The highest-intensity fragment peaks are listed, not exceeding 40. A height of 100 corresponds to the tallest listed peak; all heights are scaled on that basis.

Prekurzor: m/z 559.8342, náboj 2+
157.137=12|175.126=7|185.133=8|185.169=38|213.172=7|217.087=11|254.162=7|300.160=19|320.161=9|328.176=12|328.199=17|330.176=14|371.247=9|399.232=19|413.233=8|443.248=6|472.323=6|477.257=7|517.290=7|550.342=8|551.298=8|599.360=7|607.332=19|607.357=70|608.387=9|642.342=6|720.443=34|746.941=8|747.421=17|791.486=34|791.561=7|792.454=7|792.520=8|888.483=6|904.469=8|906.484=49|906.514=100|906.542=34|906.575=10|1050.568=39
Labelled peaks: 906.514 y8, 607.357 y5, 185.169 a2, 791.486 y7, 720.443 y6, 399.232 b4, 300.160 int. DAI, 157.137 int. AI-CO, 328.176 b3, 320.161 int. GVY, 185.133 int. AI, 550.342 y4, 551.298 precursor-NH3 2+, 175.126 y1, 888.483 y8-H2O
Best candidate: LVDAIGVYIR (confidence 0.65); LVDAIGVYLR (confidence 0.30)

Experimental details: Species in the dataset: Arabidopsis thaliana and Zea mays. Sucrose-gradient flotation centrifugation of membranes, optional free-flow electrophoresis fractionation, acetone precipitation, overnight trypsin digestion; nanoLC on C18 ChromXP trap and analytical columns (120 min) coupled to a TripleTOF 5600 plus. The peptides come from proteins digested with trypsin. The mass spectrometer was TripleTOF 5600.